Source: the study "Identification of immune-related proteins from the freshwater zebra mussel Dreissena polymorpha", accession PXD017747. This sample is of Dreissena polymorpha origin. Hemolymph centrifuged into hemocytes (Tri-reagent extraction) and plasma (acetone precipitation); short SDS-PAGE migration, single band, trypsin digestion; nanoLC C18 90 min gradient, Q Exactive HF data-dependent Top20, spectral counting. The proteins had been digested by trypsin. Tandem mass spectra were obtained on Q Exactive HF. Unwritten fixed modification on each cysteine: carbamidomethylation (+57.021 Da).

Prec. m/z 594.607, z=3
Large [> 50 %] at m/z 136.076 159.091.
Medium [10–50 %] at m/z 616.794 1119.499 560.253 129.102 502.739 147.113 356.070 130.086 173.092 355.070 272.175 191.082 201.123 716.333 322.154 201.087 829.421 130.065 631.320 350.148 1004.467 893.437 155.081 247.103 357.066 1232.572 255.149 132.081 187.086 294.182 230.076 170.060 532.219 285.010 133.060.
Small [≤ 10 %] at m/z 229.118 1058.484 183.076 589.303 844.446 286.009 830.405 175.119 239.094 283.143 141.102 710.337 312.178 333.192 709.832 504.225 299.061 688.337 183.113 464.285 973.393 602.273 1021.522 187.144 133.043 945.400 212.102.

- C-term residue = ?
  K = lysine.

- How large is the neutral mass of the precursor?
  1780.799 Da [(m/z − 1.00728) × 3].

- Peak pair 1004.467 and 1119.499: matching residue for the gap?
  Observed difference: 115.032. Matching residue: aspartate (D). Residue mass: 115.027.

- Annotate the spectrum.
  129.102 y(1)-H2O
130.086 y(1)-NH3
133.043 Imm-C(cam)
136.076 Imm-Y
147.113 y(1)
155.081 int(PG)
159.091 Imm-W
173.092 a(2)
183.076 b(2)-H2O
201.087 b(2)
201.123 int(ID-CO)
212.102 int(PGG)
229.118 int(ID)
322.154 int(YW-CO)
333.192 y(2)
350.148 int(YW)
502.739 y(9) 2+
532.219 b(4)-H2O
560.253 y(10) 2+
616.794 y(11) 2+
631.320 y(6)
709.832 y(12) 2+
710.337 y(12) 2+ iso1
844.446 y(8)
1004.467 y(9)
1119.499 y(10)
1232.572 y(11)

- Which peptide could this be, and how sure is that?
  1) EAYWIDCGRPGGSWK - secure

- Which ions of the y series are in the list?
  y1, y2, y6, y8, y9, y10, y11 and y12.